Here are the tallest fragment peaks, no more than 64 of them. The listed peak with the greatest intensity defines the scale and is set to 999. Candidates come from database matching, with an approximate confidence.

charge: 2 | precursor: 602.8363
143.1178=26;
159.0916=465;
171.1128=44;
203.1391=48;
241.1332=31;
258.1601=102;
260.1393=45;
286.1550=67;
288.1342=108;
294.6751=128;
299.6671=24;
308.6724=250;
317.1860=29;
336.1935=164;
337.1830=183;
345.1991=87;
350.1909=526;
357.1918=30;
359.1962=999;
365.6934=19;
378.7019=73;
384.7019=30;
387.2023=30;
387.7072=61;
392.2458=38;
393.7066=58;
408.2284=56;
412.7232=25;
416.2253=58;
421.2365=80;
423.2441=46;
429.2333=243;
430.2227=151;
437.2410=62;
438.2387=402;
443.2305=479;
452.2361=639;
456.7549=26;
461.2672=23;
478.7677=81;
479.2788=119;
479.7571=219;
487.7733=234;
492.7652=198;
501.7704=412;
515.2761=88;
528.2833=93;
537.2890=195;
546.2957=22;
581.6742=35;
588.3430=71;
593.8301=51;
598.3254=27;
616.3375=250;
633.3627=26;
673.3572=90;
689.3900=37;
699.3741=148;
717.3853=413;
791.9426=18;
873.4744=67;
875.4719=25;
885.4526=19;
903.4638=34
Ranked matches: {"(tmtpro)-SSHTWVAL": 0.99}
Elemental formula: C49[13C]7H86N12[15N]2O15
Calculated monoisotopic mass: 1203.6573 Da
Matched intensity: 65%
From protein: Sodium/potassium-transporting ATPase subunit alpha-3 (Atp1a3, Q6PIC6)
Protein positions: 404-411
Organism: Mus musculus
Neutral mass: 1203.658 Da
Termini: one end was not made by the enzyme
Order taken from the database: none
Peak identities:
- y2, 203.1391
- b1, 392.2458
- b2, 479.2788
- b3, 616.3375
- b4, 717.3853
- b4^2, 359.1962
- b5, 903.4638
- b5^2, 452.2361
- b6^2, 501.7704
- b7^2, 537.2890
- b2-18, 461.2672
- b3-18, 598.3254
- b4-18, 699.3741
- b4-18^2, 350.1909
- b5-18, 885.4526
- b5-18^2, 443.2305
- b6-18^2, 492.7652
- b7-18^2, 528.2833
- a3, 588.3430
- a4, 689.3900
- a5, 875.4719
- precursor-18^2, 593.8301
- int VA-28, 143.1178
- int VA, 171.1128
- int WV-28, 258.1601
- int TW-28, 260.1393
- int WV, 286.1550
- int TW, 288.1342
- int WVA, 357.1918
- int TWV, 387.2023
- imm W, 159.0916

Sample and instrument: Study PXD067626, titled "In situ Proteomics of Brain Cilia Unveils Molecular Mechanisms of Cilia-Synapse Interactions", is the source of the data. Taxonomy: Mus musculus. Conditions of this sample: extract: streptavidin-enriched biotinylated proteins; fraction: fraction 8. Cleaved with trypsin. Spectra were acquired by HCD fragmentation.